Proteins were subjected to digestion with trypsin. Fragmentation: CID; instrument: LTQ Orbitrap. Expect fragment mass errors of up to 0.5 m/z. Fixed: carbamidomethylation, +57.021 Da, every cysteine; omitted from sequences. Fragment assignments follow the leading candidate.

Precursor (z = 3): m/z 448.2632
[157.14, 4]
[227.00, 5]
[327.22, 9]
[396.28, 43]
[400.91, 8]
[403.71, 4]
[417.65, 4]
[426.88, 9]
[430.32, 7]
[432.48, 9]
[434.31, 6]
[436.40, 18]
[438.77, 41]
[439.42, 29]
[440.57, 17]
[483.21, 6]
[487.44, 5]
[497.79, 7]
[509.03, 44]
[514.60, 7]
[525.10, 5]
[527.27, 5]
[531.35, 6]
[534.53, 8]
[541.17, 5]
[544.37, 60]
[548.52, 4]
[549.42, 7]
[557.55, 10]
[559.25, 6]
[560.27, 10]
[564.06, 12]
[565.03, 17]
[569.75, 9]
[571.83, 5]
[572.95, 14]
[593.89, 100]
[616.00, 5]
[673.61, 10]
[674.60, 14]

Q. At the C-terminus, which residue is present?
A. Arginine (R).

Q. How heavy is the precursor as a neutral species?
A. 1341.768 Da. Working: subtract the proton mass 1.00728 from the m/z, then multiply by 3.

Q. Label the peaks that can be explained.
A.
593.89 → y11^2
544.37 → y10^2
509.03 → y9^2
327.22 → b4
569.75 → b6
534.53 → b11^2

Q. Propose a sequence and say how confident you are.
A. GVVAIEEGAIKTR
Est. probability: 99%

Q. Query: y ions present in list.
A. y9, y10 and y11.

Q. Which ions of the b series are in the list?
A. b4, b6 and b11.